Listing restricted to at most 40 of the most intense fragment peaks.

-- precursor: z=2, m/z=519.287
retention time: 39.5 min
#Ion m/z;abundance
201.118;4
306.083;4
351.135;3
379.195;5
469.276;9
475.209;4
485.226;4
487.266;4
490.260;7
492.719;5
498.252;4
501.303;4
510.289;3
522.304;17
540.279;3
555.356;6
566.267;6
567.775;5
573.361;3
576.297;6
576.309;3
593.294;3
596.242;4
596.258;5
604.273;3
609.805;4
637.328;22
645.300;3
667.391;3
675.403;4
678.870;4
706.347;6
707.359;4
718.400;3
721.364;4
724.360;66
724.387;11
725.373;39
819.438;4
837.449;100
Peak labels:
- y4, 522.304
- y5 +D, 637.328
- y6 +S, 724.360
- y7 +L, 837.449
- y6-H2O, 706.347
- y7-H2O, 819.438
- b5-H2O, 498.252
- precursor-H2O^2+, 510.289
Assignment: TVLSDFISR
Posterior probability: 99%
Backbone bonds with an ion: 4 of 8; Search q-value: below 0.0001; Observed mass: 1036.559 Da; Order taken from the database: T1-V2, F6-R9

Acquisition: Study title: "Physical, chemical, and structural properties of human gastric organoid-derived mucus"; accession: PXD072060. The study's record names Homo sapiens and Sus scrofa domesticus. Proteins were digested with trypsin. Which instrument? Bruker Daltonics timsTOF series.